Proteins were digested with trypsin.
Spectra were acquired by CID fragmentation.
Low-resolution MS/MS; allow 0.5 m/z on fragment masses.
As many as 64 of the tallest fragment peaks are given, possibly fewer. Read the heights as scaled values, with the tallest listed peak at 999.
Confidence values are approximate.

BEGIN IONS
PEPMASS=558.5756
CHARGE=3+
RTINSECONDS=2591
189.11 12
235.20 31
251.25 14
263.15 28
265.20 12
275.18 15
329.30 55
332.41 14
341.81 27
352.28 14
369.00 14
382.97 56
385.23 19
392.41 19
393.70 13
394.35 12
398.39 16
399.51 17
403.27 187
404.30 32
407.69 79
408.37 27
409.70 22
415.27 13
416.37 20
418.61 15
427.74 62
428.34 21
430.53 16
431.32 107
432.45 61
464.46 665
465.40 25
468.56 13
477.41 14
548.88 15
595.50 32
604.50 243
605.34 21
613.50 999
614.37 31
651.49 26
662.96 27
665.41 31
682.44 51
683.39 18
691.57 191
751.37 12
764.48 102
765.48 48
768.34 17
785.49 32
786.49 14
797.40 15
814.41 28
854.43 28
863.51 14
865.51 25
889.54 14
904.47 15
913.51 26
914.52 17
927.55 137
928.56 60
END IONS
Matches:
- EYGVEGNAGDSHEGPR (very strong, 99%)
Elemental formula: C68H100N22O28
Monoisotopic mass: 1672.7077 Da
Precursor error: -1.7 ppm
Intensity explained: 50%
Bonds covered: 7 of 15
From protein: Predicted Zn-dependent protease (Bd0699, Q6MPY9)
Protein positions: 333-348
Protein's organism: Bdellovibrio bacteriovorus
Interpreted peaks: y3 = 329.30 | y5 = 595.50 | y6 = 682.44 | y8 = 854.43 | y8++ = 427.74 | y12++ = 613.50 | y13++ = 662.96 | y14++ = 691.57 | y6-NH3 = 665.41 | y12-H2O++ = 604.50 | y12-H2O+++ = 403.27 | b4-H2O = 431.32 | y6 iso1 = 683.39